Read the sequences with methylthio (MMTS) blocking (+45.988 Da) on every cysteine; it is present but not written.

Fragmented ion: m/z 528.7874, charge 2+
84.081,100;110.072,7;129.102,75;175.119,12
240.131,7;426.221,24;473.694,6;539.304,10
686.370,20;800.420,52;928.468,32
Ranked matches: {"KQNFIHNR": "99%"}
Modifications: none
Elemental formula: C46H73N17O12
Mass error: -2.1 ppm
Matched intensity: 76%
Bond coverage: 6 of 7
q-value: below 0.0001
From protein: Suppressor of yeast profilin deletion (SYP1, P25623)
Location: 531-538
Observed mass: 1055.560 Da
Assigned peaks: 175.119 = y1, 426.221 = y3, 539.304 = y4, 686.370 = y5, 800.420 = y6, 928.468 = y7, 240.131 = b2-NH3, 84.081 = immonium K-NH3, 110.072 = immonium H

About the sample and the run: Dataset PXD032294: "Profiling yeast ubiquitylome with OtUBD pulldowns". In terms of species, the sample is from Saccharomyces cerevisiae. Sample conditions: material: whole cell lysate, affinity pulldown eluate; medium: YPD; time: mid-exponential phase. The peptides come from proteins digested with trypsin. Tandem mass spectra were obtained on Q Exactive.